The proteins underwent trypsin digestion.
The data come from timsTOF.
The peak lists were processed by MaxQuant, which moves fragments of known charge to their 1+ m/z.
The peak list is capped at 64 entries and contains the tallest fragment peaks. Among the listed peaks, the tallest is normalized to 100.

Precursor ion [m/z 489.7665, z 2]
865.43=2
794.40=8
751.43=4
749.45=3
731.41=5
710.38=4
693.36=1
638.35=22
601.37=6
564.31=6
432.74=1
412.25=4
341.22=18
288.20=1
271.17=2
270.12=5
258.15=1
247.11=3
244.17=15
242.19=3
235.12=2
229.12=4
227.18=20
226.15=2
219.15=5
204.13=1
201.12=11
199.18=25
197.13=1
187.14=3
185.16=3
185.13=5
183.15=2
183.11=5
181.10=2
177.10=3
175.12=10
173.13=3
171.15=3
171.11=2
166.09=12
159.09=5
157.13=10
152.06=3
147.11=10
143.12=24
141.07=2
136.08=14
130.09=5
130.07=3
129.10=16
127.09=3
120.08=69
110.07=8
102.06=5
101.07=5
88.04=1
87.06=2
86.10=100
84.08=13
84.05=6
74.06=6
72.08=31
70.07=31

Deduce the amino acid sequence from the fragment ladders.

The precursor at m/z 489.7665, charge 2+, has a neutral mass of 977.518 Da.

y ladder as read from the C-terminus, with water plus a proton (19.018) as the base:
y1 175.12: +156.10 = R
y2 288.20: +113.08 = L/I
y4 564.31: +276.11 = a gap that fits E + F (order open)
y5 693.36: +129.05 = E
y6 794.40: +101.04 = T
y7 865.43: +71.03 = A
Delta mass, final y ion to intact peptide (MH+): 113.10 = L/I

Combined: LATE[276.11]LR. These steps give only the mass of each gap. Read L as L or I.

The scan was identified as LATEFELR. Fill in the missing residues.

276.11: FE, 276.111 by calculation
Its calculated mass is 977.518 Da, and the precursor gives 977.518.

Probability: 0.99
Assigned peaks:
imm L/I: 86.10
imm F: 120.08
y1: 175.12
a2: 157.13
y6: 794.40
imm E-H2O: 84.05
y4: 564.31
imm T: 74.06
imm E: 102.06
b2: 185.13
y7: 865.43
y2-NH3: 271.17
y5: 693.36
y2: 288.20